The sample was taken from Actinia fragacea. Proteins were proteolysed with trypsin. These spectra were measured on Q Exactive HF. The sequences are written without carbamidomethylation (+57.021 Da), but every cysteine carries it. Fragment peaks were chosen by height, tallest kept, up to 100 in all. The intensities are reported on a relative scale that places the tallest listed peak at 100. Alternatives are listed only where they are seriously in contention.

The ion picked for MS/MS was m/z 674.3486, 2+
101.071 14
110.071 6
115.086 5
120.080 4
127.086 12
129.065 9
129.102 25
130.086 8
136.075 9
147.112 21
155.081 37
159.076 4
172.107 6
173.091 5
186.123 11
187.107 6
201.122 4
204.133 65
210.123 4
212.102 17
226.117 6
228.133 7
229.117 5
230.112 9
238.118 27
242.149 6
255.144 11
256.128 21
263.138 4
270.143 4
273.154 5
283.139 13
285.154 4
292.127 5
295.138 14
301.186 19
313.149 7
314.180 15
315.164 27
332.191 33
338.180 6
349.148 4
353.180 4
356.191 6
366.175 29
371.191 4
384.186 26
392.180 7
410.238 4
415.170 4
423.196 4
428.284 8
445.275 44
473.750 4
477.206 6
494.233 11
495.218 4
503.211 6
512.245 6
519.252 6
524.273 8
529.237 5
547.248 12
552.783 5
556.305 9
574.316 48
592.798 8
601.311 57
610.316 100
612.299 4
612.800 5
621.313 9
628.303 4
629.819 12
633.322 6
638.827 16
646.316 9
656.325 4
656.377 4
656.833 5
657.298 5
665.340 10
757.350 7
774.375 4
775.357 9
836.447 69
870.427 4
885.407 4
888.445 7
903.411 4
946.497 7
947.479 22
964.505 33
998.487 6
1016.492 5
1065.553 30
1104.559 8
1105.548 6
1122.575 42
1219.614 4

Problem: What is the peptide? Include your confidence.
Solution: AGPGTQYVELQGK
Probability correct: 99%

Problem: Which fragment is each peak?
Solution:
a2	101.071
internal GP-28	127.086
b2	129.065
y1-18	129.102
y1-17	130.086
imm(Y)	136.075
y1	147.112
internal GP	155.081
internal GT	159.076
y2-18	186.123
y2-17	187.107
internal VE-28	201.122
y2	204.133
internal GPG	212.102
b3	226.117
internal VE	229.117
internal TQ	230.112
internal PGT-18	238.118
internal LQ	242.149
a4	255.144
internal PGT	256.128
internal YV	263.138
b4	283.139
internal QY	292.127
internal GPGT	313.149
y3-18	314.180
y3-17	315.164
y3	332.191
internal ELQ-18	353.180
a5	356.191
b5-18	366.175
internal ELQ	371.191
b5	384.186
internal YVE	392.180
y4	445.275
y8-18(2+)	473.750
b6-18	494.233
b6-17	495.218
b6	512.245
y9-18(2+)	524.273
internal PGTQY	547.248
y10-18(2+)	552.783
y5-18	556.305
y5	574.316
y11-18(2+)	601.311
y11(2+)	610.316
y12-18(2+)	629.819
y12(2+)	638.827
internal PGTQYV	646.316
b7-18	657.298
precursor-18(2+)	665.340
b8-17	757.350
b8	774.375
y7	836.447
b9-18	885.407
b9	903.411
y8-18	946.497
y8-17	947.479
y8	964.505
b10-18	998.487
b10	1016.492
y9	1065.553
y10-18	1104.559
y10-17	1105.548
y10	1122.575

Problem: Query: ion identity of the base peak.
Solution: The ion y11(2+) accounts for m/z 610.316: the last 11 residues (PGTQYVELQGK), charge 2+.

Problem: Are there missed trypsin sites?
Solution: Missed cleavages: none.